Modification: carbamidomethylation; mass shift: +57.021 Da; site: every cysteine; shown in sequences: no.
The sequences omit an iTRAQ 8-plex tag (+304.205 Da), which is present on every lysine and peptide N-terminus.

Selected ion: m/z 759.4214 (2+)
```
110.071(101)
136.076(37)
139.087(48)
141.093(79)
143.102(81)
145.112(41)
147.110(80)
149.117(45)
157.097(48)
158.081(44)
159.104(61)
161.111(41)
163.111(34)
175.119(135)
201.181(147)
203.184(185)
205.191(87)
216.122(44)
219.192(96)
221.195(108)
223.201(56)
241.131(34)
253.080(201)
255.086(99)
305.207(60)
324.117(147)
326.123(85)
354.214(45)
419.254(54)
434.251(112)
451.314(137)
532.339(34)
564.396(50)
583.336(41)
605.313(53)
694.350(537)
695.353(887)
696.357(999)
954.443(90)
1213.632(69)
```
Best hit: EGNFSDLK (0.90)
Mods: only the fixed ones; Molecular formula: C53[13C]14H108N16[15N]2O21; Bonds covered: 4 of 7; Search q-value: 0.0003; Order not shown by the fragments: G2-N3, F4-D6
Fragment annotation: 451.31 = y1, 434.25 = b1, 954.44 = b6, 305.21 = whole tag, 605.31 = b3, 564.40 = y2

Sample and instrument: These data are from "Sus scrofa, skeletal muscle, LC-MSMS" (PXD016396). The material is from Sus scrofa domesticus. Muscle lysed in SDS/urea buffer with PMSF, reduced with TCEP, alkylated with iodoacetamide, trypsin digested, iTRAQ 8-plex labelled, pooled and fractionated; nano-LC-MS/MS on an Orbitrap instrument. The digest was prepared with trypsin. Fragmentation by HCD; spectra measured on Orbitrap Fusion.